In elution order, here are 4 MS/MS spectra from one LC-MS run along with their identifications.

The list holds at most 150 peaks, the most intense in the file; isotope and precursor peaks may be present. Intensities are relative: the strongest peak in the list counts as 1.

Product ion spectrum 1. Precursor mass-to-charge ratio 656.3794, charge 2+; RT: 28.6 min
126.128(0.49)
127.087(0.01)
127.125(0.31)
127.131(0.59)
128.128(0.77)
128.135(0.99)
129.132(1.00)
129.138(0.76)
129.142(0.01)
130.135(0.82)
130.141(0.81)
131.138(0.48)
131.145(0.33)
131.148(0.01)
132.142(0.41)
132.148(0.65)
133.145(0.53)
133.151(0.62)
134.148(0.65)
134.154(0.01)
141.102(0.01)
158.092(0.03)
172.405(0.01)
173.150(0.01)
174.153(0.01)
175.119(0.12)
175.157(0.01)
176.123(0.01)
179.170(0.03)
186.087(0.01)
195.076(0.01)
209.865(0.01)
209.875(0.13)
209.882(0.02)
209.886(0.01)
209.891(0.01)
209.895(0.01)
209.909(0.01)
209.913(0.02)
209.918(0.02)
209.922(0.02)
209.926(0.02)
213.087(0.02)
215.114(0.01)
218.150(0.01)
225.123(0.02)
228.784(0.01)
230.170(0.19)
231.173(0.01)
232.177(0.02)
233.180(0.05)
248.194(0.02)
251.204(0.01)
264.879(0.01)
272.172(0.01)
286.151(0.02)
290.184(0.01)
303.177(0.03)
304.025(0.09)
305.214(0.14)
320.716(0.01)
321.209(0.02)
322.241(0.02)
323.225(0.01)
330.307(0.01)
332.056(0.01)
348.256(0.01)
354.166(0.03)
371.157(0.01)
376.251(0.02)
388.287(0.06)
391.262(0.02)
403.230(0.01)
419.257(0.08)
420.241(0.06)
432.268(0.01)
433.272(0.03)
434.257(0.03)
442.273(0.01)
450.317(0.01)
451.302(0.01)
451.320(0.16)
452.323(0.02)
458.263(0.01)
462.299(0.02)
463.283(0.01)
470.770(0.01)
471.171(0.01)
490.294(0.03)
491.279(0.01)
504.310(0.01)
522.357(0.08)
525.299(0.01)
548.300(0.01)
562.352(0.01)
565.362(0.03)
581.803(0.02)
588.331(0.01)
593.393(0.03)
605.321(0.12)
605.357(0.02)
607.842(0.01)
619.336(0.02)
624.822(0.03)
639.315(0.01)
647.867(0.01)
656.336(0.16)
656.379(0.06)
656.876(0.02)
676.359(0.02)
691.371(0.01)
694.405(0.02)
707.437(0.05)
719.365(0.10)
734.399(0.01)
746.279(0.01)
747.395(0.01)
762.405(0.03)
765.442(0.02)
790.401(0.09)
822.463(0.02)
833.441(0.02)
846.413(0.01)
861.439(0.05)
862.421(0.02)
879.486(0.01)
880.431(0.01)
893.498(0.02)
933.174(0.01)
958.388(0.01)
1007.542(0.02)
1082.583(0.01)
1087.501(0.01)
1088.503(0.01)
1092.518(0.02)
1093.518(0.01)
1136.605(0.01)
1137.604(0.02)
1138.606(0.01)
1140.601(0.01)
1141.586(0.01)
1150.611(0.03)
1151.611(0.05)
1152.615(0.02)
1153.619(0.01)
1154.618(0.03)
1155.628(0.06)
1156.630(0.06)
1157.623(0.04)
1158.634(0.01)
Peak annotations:
451.32  y1
522.36  y2
593.39  y3
707.44  y4
822.46  y5
893.50  y6
419.26  b1
490.29  b2
605.32  b3
719.37  b4
790.40  b5
861.44  b6
391.26  a1
462.30  a2
691.37  a4
762.41  a5
833.44  a6
647.87  precursor-NH3 2+
656.38  precursor 2+
305.21  cleaved tag
126.13  reporter
127.13  reporter
127.13  reporter
128.13  reporter
128.14  reporter
129.13  reporter
129.14  reporter
129.14  reporter
130.14  reporter
130.14  reporter
131.14  reporter
131.15  reporter
131.15  reporter
132.14  reporter
132.15  reporter
133.15  reporter
133.15  reporter
134.15  reporter
134.15  reporter
452.32  y1 M+1
656.88  precursor 2+ M+1
Sequences that fit:
  [TMTpro]-NADNAAK[TMTpro], near certain
Theoretical neutral mass: 1310.7440 Da; Measured neutral mass: 1310.744 Da; Stretches of unproven order: none

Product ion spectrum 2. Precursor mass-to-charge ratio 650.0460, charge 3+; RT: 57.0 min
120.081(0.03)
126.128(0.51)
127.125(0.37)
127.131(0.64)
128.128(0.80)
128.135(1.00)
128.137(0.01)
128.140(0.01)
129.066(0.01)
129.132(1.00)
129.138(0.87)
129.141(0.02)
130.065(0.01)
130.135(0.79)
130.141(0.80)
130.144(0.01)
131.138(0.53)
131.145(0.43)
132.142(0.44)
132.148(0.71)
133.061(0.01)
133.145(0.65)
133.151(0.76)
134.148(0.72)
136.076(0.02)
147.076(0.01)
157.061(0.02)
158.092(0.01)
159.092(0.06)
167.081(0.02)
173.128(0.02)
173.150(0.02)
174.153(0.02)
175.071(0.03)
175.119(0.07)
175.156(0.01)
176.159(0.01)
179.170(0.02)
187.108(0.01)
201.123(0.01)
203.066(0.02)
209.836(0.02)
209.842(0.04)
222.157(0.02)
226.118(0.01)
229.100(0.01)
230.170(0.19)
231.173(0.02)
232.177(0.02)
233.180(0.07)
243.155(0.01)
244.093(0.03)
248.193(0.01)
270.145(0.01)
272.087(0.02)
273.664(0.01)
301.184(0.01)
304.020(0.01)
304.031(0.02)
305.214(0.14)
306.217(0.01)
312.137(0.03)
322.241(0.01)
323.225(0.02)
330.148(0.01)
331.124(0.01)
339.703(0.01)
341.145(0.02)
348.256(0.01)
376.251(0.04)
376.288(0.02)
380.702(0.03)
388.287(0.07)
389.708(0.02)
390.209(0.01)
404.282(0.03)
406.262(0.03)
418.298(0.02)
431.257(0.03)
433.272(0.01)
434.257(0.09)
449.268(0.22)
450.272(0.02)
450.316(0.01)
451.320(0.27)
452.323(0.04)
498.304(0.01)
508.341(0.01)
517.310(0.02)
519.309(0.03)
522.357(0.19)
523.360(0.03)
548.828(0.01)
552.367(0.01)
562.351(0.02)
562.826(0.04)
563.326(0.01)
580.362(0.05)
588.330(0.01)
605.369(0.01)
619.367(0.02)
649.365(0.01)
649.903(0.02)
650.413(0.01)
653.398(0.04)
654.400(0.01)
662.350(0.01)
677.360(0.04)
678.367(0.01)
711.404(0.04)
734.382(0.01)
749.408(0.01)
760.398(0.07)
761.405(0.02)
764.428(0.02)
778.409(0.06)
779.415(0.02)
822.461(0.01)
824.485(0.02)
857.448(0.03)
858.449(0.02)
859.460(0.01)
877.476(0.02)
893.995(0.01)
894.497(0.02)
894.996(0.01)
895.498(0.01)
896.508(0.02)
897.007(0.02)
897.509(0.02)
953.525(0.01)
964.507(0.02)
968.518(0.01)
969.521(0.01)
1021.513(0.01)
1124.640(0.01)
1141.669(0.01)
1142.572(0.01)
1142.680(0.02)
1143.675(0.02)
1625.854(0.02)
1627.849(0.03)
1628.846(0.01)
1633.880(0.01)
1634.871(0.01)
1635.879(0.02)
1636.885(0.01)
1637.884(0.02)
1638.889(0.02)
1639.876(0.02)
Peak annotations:
451.32  y1
580.36  y2
711.40  y3
824.49  y4
953.53  y5
434.26  b1
498.30  b3 2+
1124.64  b4
562.83  b4 2+
619.37  b5 2+
749.41  b7 2+
562.35  y2-H2O
406.26  a1
305.21  cleaved tag
126.13  reporter
127.13  reporter
127.13  reporter
128.13  reporter
128.14  reporter
128.14  reporter
128.14  reporter
129.13  reporter
129.14  reporter
129.14  reporter
130.14  reporter
130.14  reporter
130.14  reporter
131.14  reporter
131.15  reporter
132.14  reporter
132.15  reporter
133.15  reporter
133.15  reporter
134.15  reporter
306.22  cleaved tag M+1
452.32  y1 M+1
563.33  b4 2+ M+1
Sequences that fit:
  [TMTpro]-EK[TMTpro]EELMEK[TMTpro], near certain
Theoretical neutral mass: 1947.1168 Da; Measured neutral mass: 1947.116 Da; Stretches of unproven order: K2-E3

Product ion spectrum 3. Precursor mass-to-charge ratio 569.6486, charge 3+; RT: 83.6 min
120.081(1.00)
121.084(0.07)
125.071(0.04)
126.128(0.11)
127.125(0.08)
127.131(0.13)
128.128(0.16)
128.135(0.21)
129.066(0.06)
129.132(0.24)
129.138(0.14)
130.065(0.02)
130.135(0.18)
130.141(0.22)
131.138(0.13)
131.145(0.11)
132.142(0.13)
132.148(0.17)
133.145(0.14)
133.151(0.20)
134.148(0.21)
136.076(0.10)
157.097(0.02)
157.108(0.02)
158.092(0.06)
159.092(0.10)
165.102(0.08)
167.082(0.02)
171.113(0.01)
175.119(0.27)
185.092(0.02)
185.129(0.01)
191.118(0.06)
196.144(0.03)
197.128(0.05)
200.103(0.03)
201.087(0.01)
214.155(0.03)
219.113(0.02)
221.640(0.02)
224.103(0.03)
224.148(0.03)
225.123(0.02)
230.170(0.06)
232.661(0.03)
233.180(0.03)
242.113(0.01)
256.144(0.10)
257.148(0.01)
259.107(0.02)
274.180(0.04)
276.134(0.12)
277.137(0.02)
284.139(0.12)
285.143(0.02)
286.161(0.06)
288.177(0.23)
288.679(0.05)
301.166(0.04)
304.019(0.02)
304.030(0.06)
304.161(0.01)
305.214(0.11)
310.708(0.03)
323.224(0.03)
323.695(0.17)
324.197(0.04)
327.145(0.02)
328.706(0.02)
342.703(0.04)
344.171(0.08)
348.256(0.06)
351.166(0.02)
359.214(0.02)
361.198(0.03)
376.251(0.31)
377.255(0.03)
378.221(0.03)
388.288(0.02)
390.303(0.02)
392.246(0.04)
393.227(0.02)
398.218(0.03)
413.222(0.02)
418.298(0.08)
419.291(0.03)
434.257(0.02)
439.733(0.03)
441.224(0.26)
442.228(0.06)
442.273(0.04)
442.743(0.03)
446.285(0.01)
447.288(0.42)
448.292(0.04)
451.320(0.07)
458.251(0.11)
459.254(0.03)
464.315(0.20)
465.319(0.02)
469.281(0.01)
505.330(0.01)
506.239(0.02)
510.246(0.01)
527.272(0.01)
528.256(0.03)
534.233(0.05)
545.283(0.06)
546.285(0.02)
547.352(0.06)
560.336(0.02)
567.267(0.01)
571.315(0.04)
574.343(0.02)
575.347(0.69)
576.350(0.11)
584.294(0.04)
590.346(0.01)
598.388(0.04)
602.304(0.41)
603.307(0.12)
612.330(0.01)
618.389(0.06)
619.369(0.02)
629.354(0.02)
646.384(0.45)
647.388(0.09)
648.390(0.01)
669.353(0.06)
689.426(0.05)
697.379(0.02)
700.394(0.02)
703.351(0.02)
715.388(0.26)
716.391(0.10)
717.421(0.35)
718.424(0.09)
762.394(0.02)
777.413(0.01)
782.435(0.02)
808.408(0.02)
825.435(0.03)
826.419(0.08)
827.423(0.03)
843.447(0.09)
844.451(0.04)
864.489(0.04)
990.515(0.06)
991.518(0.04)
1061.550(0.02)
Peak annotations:
175.12  y1
361.20  y2
458.25  y3
545.28  y4
602.30  y5
715.39  y6
843.45  y7
990.52  y8
1061.55  y9
376.25  b1
447.29  b2
575.35  b3
646.38  b4
717.42  b5
864.49  b6
157.11  y1-H2O
158.09  y1-NH3
344.17  y2-NH3
441.22  y3-NH3
527.27  y4-H2O
528.26  y4-NH3
584.29  y5-H2O
697.38  y6-H2O
825.44  y7-H2O
826.42  y7-NH3
413.22  y7-H2O 2+
629.35  b4-NH3
700.39  b5-NH3
348.26  a1
419.29  a2
547.35  a3
618.39  a4
689.43  a5
157.10  int SP-CO
167.08  int SP-H2O
171.11  int LG
185.09  int SP
191.12  int AF-CO
200.10  int AQ
219.11  int AF
224.10  int GSP-H2O
242.11  int GSP
256.14  int PW-CO
276.13  int FQ
284.14  int PW
120.08  immonium F
159.09  immonium W
305.21  cleaved tag
126.13  reporter
127.13  reporter
127.13  reporter
128.13  reporter
128.14  reporter
129.13  reporter
129.14  reporter
130.14  reporter
130.14  reporter
131.14  reporter
131.15  reporter
132.14  reporter
132.15  reporter
133.15  reporter
133.15  reporter
134.15  reporter
121.08  immonium F M+1
257.15  int PW-CO M+1
277.14  int FQ M+1
285.14  int PW M+1
377.26  b1 M+1
442.23  y3-NH3 M+1
448.29  b2 M+1
459.25  y3 M+1
546.29  y4 M+1
576.35  b3 M+1
603.31  y5 M+1
647.39  b4 M+1
648.39  b4 M+2
716.39  y6 M+1
718.42  b5 M+1
827.42  y7-NH3 M+1
844.45  y7 M+1
991.52  y8 M+1
Sequences that fit:
  [TMTpro]-AAQAAFQLGSPWR, near certain
Theoretical neutral mass: 1705.9225 Da; Measured neutral mass: 1705.924 Da; Stretches of unproven order: none

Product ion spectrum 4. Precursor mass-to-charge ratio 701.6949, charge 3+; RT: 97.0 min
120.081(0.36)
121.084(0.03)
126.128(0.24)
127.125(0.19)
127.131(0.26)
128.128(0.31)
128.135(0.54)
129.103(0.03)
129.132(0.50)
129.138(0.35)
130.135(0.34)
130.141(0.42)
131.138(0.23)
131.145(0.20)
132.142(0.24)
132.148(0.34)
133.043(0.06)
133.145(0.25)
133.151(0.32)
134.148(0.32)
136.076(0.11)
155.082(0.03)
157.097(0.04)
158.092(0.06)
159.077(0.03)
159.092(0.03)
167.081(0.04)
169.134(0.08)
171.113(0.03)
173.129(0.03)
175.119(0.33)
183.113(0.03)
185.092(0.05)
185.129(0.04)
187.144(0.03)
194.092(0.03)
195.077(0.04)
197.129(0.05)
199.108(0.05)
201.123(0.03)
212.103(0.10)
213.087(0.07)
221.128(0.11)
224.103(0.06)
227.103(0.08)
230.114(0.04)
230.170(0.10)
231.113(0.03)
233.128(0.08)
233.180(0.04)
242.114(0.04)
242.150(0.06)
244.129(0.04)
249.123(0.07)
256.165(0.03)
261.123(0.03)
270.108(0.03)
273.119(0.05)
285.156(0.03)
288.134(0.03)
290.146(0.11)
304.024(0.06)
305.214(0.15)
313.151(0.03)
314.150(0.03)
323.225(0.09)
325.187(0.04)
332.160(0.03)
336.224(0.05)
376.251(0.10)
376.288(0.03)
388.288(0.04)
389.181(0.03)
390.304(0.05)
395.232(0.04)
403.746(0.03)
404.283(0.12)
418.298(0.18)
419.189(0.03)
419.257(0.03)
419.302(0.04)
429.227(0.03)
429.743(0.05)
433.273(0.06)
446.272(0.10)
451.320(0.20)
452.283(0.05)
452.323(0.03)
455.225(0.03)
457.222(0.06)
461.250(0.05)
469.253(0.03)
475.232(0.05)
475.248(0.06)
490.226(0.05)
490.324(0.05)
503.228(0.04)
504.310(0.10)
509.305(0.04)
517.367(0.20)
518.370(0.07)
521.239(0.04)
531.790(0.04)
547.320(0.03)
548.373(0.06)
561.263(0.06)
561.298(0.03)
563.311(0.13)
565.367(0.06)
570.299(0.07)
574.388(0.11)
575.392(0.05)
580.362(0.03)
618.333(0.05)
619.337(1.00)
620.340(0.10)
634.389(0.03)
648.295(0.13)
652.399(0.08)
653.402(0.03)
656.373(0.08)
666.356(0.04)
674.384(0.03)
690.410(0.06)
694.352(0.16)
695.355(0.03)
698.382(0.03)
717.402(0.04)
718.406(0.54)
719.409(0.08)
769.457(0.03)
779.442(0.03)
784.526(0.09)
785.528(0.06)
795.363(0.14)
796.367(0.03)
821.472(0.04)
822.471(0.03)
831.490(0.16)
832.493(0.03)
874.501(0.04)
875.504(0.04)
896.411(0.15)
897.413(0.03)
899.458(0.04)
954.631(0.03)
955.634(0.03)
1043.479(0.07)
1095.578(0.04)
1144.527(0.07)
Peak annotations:
175.12  y1
290.15  y2
419.19  y3
490.23  y4
561.26  y5
648.30  y6
795.36  y7
896.41  y8
1043.48  y9
1144.53  y10
376.25  b1
433.27  b2
504.31  b3
619.34  b4
718.41  b5
831.49  b6
158.09  y1-NH3
273.12  y2-NH3
389.18  y7-H2O 2+
690.41  a5
159.08  int SA
212.10  int QT-H2O
221.13  int TF-CO
230.11  int QT
231.11  int TF-H2O
242.15  int LQ
249.12  int TF
120.08  immonium F
305.21  cleaved tag
126.13  reporter
127.13  reporter
127.13  reporter
128.13  reporter
128.14  reporter
129.13  reporter
129.14  reporter
130.14  reporter
130.14  reporter
131.14  reporter
131.15  reporter
132.14  reporter
132.15  reporter
133.15  reporter
133.15  reporter
134.15  reporter
121.08  immonium F M+1
620.34  b4 M+1
719.41  b5 M+1
796.37  y7 M+1
832.49  b6 M+1
897.41  y8 M+1
Sequences that fit:
  [TMTpro]-AGADVLQTFTFSAAEDR, near certain
Theoretical neutral mass: 2102.0605 Da; Measured neutral mass: 2102.063 Da; Stretches of unproven order: none

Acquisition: Taxonomy: Rattus norvegicus. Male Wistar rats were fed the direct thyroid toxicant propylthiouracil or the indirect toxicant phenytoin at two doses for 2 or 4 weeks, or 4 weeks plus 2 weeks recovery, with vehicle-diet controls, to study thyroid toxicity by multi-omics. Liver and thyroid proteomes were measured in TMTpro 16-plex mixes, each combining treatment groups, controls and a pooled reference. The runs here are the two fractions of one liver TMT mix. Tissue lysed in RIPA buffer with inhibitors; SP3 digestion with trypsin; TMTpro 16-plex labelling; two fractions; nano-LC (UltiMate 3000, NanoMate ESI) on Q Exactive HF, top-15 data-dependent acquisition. Sample details: strain: Wistar (RjHan:WI), male; material: liver; fraction: 2. Proteins were proteolysed with trypsin. Run on Q Exactive HF, fragmented with HCD.